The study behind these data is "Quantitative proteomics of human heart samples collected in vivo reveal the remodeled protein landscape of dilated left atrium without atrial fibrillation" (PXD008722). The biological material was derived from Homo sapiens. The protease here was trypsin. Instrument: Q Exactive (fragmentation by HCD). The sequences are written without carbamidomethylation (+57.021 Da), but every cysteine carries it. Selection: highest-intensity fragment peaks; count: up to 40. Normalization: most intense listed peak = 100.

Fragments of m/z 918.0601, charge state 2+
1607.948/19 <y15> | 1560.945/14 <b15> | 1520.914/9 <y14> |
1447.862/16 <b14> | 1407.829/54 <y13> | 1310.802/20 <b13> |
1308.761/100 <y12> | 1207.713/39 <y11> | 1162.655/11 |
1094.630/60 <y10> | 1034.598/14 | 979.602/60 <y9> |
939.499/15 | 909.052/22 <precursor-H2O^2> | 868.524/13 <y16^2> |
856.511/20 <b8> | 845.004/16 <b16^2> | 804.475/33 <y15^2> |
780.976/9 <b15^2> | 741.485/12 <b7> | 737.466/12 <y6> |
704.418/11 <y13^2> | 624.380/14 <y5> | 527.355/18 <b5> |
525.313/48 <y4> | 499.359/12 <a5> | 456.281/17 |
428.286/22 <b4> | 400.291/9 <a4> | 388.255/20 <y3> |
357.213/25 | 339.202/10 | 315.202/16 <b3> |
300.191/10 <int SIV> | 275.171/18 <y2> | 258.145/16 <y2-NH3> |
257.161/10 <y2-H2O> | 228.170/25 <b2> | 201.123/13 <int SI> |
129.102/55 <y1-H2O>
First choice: VKSIVTLDGGKLVHLQK
Confidence: confident, 99%
Chemical formula: C83H147N23O23
Monoisotopic mass: 1834.1040 Da
Precursor error: +0.9 ppm
Bond coverage: 14 of 16
Protein match: Fatty acid-binding protein, heart (FABP3, P05413)
Protein positions: 81-97
Organism: Homo sapiens
Neutral mass: 1834.106 Da
Residues the ladder does not order: G9-K11